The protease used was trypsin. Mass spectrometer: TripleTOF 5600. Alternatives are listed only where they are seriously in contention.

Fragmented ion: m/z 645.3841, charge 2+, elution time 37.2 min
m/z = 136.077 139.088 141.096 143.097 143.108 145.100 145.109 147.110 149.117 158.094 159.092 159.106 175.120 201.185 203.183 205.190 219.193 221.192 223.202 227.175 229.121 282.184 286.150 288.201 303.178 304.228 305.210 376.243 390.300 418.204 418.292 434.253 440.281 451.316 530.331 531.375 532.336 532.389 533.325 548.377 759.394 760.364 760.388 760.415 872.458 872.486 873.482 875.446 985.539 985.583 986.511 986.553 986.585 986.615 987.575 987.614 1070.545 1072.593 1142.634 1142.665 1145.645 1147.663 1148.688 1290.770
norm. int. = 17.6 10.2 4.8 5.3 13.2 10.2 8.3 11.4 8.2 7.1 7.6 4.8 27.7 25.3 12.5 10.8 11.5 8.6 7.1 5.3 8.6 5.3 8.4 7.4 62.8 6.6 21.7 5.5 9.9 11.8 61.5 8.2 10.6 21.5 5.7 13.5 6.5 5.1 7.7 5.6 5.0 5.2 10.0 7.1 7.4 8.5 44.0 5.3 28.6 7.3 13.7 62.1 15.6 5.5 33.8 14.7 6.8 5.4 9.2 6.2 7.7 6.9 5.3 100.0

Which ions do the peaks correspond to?
175.120 (y1) | 303.178 (y2) | 418.204 (y3) | 759.394 (y6) | 872.486 (y7) | 418.292 (b1) | 531.375 (b2) | 987.614 (b6) | 158.094 (y1-NH3) | 286.150 (y2-NH3) | 390.300 (a1)

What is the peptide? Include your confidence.
1. (+304.21)-LLILDDQR	strong

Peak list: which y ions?
y1, y2, y3, y6 and y7.

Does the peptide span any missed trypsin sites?
Zero missed sites.